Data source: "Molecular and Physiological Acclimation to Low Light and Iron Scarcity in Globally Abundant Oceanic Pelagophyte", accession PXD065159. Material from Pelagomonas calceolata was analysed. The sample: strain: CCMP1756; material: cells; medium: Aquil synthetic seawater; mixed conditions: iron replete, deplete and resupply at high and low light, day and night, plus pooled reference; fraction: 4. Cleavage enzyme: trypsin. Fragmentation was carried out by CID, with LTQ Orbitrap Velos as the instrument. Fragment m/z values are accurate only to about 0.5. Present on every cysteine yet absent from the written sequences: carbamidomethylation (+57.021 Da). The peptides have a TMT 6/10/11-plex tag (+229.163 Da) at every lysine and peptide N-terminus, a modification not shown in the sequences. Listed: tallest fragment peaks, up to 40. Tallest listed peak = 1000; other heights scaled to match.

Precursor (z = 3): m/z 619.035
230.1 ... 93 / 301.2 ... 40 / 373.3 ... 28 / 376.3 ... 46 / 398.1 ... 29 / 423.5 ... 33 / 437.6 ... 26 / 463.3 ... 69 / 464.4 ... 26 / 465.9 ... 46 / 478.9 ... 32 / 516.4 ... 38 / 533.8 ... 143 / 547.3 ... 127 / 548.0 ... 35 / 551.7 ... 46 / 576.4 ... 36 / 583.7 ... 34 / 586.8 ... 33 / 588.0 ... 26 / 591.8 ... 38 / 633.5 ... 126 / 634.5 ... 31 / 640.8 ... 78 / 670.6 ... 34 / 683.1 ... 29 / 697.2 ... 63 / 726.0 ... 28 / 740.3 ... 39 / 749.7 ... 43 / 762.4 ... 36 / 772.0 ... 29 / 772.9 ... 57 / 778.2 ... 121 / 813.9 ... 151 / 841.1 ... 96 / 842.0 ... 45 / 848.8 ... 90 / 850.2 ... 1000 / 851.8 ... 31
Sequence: ASQKGYEGLSK (prob. 99%)
Modifications: only the fixed ones
Chemical formula: C74[13C]12H142N17[15N]3O24
Calculated mass: 1854.0819 Da
Share of listed intensity explained: 22%
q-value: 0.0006
Organism: Pelagomonas calceolata
Neutral mass: 1854.083 Da
Stretches of unproven order: S2-Q3, K4-G5, L9-S10
Fragment annotation:
| m/z | ion |
|---|---|
| 301.2 | b1 |
| 376.3 | y1 |
| 465.9 | b5++ |
| 516.4 | b3 |
| 547.3 | b6++ |
| 576.4 | y3 |
| 633.5 | y4 |
| 634.5 | y4 13C |
| 670.6 | y8++ |
| 762.4 | y5 |
| 778.2 | y10++ |